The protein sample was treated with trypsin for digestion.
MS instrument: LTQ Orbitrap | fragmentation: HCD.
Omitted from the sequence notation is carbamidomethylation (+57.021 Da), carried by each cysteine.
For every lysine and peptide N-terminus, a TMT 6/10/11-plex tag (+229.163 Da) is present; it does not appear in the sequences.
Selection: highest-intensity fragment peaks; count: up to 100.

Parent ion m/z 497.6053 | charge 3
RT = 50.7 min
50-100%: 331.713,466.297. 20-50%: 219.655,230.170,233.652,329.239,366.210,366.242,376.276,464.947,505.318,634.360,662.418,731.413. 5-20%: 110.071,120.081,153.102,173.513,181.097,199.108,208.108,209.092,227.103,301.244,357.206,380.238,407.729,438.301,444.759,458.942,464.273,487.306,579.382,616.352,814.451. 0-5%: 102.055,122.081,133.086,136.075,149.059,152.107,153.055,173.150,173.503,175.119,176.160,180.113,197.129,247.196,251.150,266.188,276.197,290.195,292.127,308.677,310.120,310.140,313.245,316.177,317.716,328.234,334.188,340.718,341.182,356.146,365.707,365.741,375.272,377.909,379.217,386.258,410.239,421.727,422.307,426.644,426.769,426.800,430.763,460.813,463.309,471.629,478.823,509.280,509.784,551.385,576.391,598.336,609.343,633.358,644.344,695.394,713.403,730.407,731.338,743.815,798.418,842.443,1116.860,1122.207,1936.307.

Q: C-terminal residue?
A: K, lysine.

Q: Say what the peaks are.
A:
y1	376.28
y2	505.32
y3	634.36
y4	731.41
y4^2	366.21
b1	329.24
b2	466.30
b2^2	233.65
b3	579.38
b3^2	290.20
y2-18	487.31
y3-18	616.35
y3-18^2	308.68
y4-18	713.40
y4-18^2	357.21
y5-98	814.45
y5-98^2	407.73
y6-98^2	464.27
b4-98	662.42
b4-98^2	331.71
b5-98^2	380.24
b6-98^2	444.76
b7-98^2	509.28
a1	301.24
a2	438.30
a3	551.39
precursor-98^3	464.95
internal PE-28	199.11
internal PE-18	209.09
internal PE	227.10
internal HL	251.15
internal PEE	356.15
immonium E	102.06
immonium H	110.07
whole tag	230.17
b7-98^2 13C	509.78

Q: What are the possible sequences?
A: VHLT[Phospho]PEEK - secure

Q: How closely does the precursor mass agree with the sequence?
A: The mass error is -0.4 ppm, as the calculated m/z is 497.6055.